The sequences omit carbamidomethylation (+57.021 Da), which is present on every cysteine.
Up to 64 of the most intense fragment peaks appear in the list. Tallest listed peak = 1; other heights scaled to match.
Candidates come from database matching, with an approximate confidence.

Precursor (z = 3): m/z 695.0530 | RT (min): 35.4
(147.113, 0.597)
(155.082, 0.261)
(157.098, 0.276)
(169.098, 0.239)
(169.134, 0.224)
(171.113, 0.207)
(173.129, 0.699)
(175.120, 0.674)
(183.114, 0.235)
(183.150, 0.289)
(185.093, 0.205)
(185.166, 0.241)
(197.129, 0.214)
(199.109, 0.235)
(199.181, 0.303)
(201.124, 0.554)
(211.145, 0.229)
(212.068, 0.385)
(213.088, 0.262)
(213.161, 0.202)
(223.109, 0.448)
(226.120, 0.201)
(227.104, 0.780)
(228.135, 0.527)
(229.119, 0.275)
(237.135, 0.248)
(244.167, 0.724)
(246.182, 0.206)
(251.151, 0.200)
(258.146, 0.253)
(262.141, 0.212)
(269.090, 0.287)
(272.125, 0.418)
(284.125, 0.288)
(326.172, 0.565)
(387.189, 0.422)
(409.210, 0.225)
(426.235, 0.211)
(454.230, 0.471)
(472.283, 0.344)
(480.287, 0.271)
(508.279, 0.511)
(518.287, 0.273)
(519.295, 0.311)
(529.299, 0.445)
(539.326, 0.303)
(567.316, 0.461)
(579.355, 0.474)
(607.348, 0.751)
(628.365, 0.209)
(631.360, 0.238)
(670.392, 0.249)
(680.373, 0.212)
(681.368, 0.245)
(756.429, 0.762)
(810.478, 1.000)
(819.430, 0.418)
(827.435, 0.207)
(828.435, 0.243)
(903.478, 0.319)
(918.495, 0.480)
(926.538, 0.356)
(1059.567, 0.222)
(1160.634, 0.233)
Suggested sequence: APLKPYPVSAAEEVIIEEK
Assignment confidence: 90%
Chemical formula: C96H155N21O30; Calculated monoisotopic mass: 2082.1249 Da; Intensity explained: 13%; From protein: Isoleucine--tRNA ligase, cytoplasmic (IARS1, H0UUT0); Location: 1039-1057; Measured neutral mass: 2082.137 Da
Assignments: 147.113 [y1] | 518.287 [y4] | 631.360 [y5] | 1059.567 [y9] | 169.098 [b2] | 670.392 [b6] | 258.146 [y2-H2O] | 387.189 [y3-H2O] | 828.435 [y15-H2O^2+] | 197.129 [b4-NH3^2+]

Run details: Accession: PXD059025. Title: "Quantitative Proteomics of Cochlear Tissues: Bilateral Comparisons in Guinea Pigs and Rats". Species in the dataset: Rattus norvegicus and Cavia porcellus. Whole cochlear tissue from healthy guinea pigs and rats was profiled by label-free proteomics to build a cochlear proteome for each species and to compare protein expression between left and right ears. Proteins were separated by SDS-PAGE and gel slices analysed separately; only a subset of gel-slice runs from one animal per species is present here. Conditions of this sample: run type: fraction series; material: cochlea (whole tissue); health: healthy; extract: SDS-PAGE in-gel trypsin digest; fraction: gel slice 2. Digestion protease: trypsin. Spectra from Q Exactive, fragmentation method HCD.